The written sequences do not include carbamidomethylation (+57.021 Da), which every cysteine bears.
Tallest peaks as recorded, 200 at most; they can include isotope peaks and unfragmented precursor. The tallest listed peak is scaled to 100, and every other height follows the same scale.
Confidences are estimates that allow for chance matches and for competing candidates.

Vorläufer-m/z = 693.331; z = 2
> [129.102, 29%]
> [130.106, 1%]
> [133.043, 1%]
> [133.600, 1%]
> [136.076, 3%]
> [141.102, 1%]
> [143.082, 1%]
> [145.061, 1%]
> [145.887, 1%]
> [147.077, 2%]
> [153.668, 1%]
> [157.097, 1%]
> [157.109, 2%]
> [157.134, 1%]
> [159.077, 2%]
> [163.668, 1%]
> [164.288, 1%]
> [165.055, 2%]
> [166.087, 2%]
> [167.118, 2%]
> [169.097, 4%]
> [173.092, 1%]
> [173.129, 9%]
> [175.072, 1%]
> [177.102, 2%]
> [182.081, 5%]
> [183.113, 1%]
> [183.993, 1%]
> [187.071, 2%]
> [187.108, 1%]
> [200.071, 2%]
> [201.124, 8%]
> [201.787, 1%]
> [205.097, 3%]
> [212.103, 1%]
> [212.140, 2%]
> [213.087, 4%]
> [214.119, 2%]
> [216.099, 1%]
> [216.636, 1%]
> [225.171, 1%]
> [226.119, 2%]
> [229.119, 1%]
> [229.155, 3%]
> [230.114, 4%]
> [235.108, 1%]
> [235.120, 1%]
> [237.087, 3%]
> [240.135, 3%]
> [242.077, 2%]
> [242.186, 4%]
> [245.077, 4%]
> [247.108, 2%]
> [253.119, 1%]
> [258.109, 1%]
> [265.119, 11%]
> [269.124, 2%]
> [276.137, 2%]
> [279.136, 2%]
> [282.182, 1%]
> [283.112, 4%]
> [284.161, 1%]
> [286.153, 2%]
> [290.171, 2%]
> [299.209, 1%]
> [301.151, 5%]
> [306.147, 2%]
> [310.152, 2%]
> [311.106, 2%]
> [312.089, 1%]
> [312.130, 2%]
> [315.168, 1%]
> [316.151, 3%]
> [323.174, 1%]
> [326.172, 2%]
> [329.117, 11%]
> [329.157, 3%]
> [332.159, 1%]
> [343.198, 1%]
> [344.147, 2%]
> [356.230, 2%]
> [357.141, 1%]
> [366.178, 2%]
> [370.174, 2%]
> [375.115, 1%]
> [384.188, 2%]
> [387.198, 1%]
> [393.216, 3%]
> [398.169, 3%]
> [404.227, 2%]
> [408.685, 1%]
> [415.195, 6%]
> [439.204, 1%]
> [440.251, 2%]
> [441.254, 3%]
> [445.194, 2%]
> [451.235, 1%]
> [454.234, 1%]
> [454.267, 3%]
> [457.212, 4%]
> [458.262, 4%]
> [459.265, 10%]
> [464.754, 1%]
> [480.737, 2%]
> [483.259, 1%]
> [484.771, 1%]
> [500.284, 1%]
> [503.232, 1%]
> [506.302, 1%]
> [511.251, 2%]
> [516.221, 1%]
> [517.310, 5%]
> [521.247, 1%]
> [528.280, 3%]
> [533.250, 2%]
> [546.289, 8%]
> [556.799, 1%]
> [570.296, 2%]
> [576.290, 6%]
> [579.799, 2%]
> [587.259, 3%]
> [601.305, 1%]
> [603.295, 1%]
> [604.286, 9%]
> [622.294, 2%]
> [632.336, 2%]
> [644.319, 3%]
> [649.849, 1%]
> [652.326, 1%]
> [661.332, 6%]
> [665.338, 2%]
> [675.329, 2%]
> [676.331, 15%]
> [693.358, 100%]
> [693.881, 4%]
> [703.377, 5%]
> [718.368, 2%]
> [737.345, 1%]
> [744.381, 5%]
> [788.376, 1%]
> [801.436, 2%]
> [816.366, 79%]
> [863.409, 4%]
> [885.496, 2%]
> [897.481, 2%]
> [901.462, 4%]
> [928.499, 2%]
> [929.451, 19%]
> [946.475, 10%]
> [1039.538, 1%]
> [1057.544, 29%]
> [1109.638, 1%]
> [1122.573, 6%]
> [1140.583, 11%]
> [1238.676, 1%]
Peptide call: GDRFGAPDIKM[+15.9949]Y, firm
Mods: oxidation on M11 | Molecular formula: C61H92N16O19S | Calculated mass: 1384.6445 Da | Matched intensity: 35% | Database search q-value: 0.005 | Species: Caenorhabditis elegans | Observed mass: 1384.647 Da | Residues the ladder does not order: G1-R3, F4-G5, P7-D8
Annotation:
816.37,b_8
1057.54,b_10
929.45,b_9
1140.58,b_11-CH4SO
265.12,y_2-CH4SO
329.12,y_2
604.29,b_6
661.33,p-CH4SO++
576.29,a_6
182.08,y_1
457.21,y_3
329.16,b_3
393.22,y_3-CH4SO
136.08,Y immonium
454.27,internal-PDIK
587.26,b_6-NH3
326.17,internal-PDI
570.30,y_4
311.11,y_2-H2O
226.12,internal-GAP
312.13,b_3-NH3
533.25,b_5
276.14,internal-FGA
601.31,internal-PDIKM[+15.9949]
788.38,a_8
1039.54,b_10-H2O
506.30,y_4-CH4SO
439.20,y_3-H2O
408.69,b_8++
516.22,b_5-NH3
145.06,a_2

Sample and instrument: The sample was prepared from Caenorhabditis elegans. Sample details: strain: syp-4::ha(ie29); gfp::cosa-1(meIs8); genotype: HA-tagged SYP-4, GFP-tagged COSA-1; material: meiotic nuclei from germline; time: young adult (48 hours after L1); medium: peptone-enriched nematode growth medium with E. coli OP50; treatment: bait: anti-HA antibody (SYP-4::HA); extract: anti-HA immunoprecipitation, in-gel digestion. Proteolysis: chymotrypsin.